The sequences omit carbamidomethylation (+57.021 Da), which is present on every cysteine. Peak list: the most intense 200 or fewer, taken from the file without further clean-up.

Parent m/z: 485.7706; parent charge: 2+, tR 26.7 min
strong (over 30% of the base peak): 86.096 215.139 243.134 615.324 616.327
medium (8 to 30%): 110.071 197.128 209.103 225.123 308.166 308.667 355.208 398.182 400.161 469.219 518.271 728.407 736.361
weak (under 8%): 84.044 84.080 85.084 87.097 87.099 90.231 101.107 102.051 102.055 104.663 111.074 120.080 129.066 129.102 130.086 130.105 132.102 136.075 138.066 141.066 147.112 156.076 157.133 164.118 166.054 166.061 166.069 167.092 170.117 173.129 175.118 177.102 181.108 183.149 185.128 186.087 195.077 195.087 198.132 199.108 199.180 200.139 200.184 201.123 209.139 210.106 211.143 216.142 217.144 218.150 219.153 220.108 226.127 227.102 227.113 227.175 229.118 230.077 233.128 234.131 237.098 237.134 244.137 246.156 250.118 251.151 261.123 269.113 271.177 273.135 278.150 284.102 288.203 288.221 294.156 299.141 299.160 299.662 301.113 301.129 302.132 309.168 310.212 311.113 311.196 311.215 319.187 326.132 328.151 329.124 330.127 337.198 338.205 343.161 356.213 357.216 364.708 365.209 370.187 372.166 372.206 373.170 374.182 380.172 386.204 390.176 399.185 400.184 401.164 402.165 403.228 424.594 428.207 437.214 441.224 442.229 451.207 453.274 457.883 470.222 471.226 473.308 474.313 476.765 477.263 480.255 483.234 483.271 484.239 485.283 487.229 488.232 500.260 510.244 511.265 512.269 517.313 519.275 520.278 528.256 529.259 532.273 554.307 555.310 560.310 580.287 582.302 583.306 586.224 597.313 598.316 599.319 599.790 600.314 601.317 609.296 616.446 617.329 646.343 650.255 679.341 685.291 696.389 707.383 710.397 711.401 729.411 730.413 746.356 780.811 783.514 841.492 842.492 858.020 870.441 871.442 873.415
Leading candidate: ELIPYHAK (99%)
Mods: none; Elemental formula: C46H71N11O12; Calculated monoisotopic mass: 969.5284 Da; Explained intensity: 80%; Bond coverage: 7 of 7; Neutral mass: 969.527 Da; Stretches of unproven order: none
Fragment assignments: immonium E-H2O (84.04) | immonium K-NH3 (84.08) | immonium K-NH3 isotope (85.08) | immonium L/I (86.10) | immonium L/I isotope (87.10) | immonium K (101.11) | a1 (102.06) | immonium H (110.07) | immonium H isotope (111.07) | y1-H2O (129.10) | y1-NH3 (130.09) | y1-H2O isotope (130.11) | immonium Y (136.08) | y1 (147.11) | internal HA-CO (181.11) | internal IP-CO (183.15) | internal LI-CO (199.18) | y2-H2O (200.14) | internal LI-CO isotope (200.18) | y2-NH3 (201.12) | internal HA (209.10) | internal HA isotope (210.11) | internal IP (211.14) | a2 (215.14) | a2 isotope (216.14) | a2 2nd isotope (217.14) | y2 (218.15) | y2 isotope (219.15) | b2-H2O (225.12) | b2-H2O isotope (226.13) | internal LI (227.18) | internal PY-CO (233.13) | internal PY-CO isotope (234.13) | b2 (243.13) | b2 isotope (244.14) | internal PY (261.12) | internal YH-CO (273.14) | internal YH (301.13) | internal YH isotope (302.13) | y5^2+ (308.17) | y5^2+ isotope (308.67) | y5^2+ 2nd isotope (309.17) | y3-H2O (337.20) | b3-H2O (338.21) | y3 (355.21) | y3 isotope (356.21) | y3 2nd isotope (357.22) | y6^2+ (364.71) | y6^2+ isotope (365.21) | internal YHA (372.17) | internal YHA isotope (373.17) | internal PYH (398.18) | internal PYH isotope (399.19) | b4 (453.27) | internal PYHA (469.22) | internal PYHA isotope (470.22) | internal PYHA 2nd isotope (471.23) | precursor-H2O^2+ (476.77) | precursor-H2O^2+ isotope (477.26) | y4-H2O (500.26) | internal IPYH (511.27) | internal IPYH isotope (512.27) | y4 (518.27) | y4 isotope (519.28) | y4 2nd isotope (520.28) | y5 (615.32) | y5 isotope (616.33) | y5 2nd isotope (617.33) | y6 (728.41) | y6 isotope (729.41) | y6 2nd isotope (730.41) | y7 (841.49) | y7 isotope (842.49)
Probably mixed in: VHGFEDLR [z=2] - y1 (175.12) | b2 (237.13) | y2 (288.20) | b3 (294.16) | y3 (403.23) | b4 (441.22) | y4 (532.27) | y5 (679.34) | b6 (685.29) | y6 (736.36) | y7 (873.42)

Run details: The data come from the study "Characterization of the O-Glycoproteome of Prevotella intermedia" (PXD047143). The origin of the sample is Prevotella intermedia ATCC 25611 = DSM 20706. The sample: strain: ATCC 25611. Proteins were subjected to digestion with trypsin. The data come from Orbitrap Fusion Lumos.